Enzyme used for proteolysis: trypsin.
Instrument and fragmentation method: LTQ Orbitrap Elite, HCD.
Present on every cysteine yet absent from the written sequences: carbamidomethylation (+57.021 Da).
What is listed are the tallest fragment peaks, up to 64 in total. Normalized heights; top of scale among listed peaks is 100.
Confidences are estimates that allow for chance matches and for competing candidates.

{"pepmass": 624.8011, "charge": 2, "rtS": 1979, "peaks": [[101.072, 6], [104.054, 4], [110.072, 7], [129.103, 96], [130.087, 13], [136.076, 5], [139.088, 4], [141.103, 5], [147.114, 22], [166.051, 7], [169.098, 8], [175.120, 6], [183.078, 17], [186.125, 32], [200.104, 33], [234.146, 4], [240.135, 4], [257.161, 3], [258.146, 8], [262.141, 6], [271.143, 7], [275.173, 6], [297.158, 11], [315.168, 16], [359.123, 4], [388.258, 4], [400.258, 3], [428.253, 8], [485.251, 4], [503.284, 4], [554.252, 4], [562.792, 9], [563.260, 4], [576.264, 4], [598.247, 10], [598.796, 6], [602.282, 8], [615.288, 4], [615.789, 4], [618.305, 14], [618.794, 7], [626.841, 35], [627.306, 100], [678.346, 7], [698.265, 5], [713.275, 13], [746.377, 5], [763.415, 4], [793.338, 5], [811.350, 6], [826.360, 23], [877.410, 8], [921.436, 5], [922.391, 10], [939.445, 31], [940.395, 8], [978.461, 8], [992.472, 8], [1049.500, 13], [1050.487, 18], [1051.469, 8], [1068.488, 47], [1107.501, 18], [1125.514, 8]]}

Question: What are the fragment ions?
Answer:
y(1) +K 147.114
y(2) +Q 275.173
y(3) +I 388.258
y(4) +D 503.284
y(6) +QD 746.377
y(7) +M 877.410
y(8) +T 978.461
y(9) +A 1049.500
b(2) +AQ 200.104
b(3) +A 271.143
y(1)-18 129.103
y(1)-17 130.087
y(2)-18 257.161
y(2)-17 258.146
b(2)-17 183.078
internal QDD 359.123
imm Q 101.072
imm M 104.054

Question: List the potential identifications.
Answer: AQATMQDDIQK, 0.99

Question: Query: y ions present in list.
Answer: y1, y2, y3, y4, y6, y7, y8 and y9.

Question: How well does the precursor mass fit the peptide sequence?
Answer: Calc. m/z 624.7981, error +4.8 ppm.